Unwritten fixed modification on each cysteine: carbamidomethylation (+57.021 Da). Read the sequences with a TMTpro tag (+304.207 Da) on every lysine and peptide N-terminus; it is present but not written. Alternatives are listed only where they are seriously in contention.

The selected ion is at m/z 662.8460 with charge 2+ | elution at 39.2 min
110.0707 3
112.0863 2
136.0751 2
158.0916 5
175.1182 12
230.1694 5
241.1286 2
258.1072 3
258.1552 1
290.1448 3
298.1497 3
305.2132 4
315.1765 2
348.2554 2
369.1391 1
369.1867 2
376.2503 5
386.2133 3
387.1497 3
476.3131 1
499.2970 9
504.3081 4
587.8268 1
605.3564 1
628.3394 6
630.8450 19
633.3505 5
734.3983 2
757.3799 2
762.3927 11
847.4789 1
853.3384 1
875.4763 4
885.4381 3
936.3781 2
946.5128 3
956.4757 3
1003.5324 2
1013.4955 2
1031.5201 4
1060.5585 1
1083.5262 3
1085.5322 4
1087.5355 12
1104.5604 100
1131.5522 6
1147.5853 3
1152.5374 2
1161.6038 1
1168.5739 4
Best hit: AQEELAGM[+15.9949]R (99%)
Molecular formula: C48[13C]7H94N14[15N]2O19S
Calculated mass: 1323.6777 Da
Intensity explained: 39%
Cleavages seen: 8 of 8
Source protein: Ankycorbin (Rai14, Q9EP71)
Protein positions: 858-866
Residues whose order the peaks leave open: none
Fragment annotation: Imm-R-NH3 = 112.0863, y1-NH3 = 158.0916, y1 = 175.1182, y2-CH4SO = 258.1552, intact tag = 305.2132, y3-CH4SO = 315.1765, a1 = 348.2554, b1 = 376.2503, y4-CH4SO = 386.2133, a2 = 476.3131, y5-CH4SO = 499.2970, b2 = 504.3081, a3 = 605.3564, y6-CH4SO = 628.3394, precursor-CH4SO^2+ = 630.8450, b3 = 633.3505, a4 = 734.3983, y7-CH4SO = 757.3799, b4 = 762.3927, a5 = 847.4789, b5 = 875.4763, y8-CH4SO = 885.4381, b6 = 946.5128, b7 = 1003.5324

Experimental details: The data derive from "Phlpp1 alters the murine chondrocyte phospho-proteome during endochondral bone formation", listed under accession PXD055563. Organism(s): Mus musculus. The sample: material: chondrocytes; extract: total protein (unenriched); fraction: 11. Protease: trypsin. The mass spectrometer used for acquisition was Orbitrap Fusion Lumos.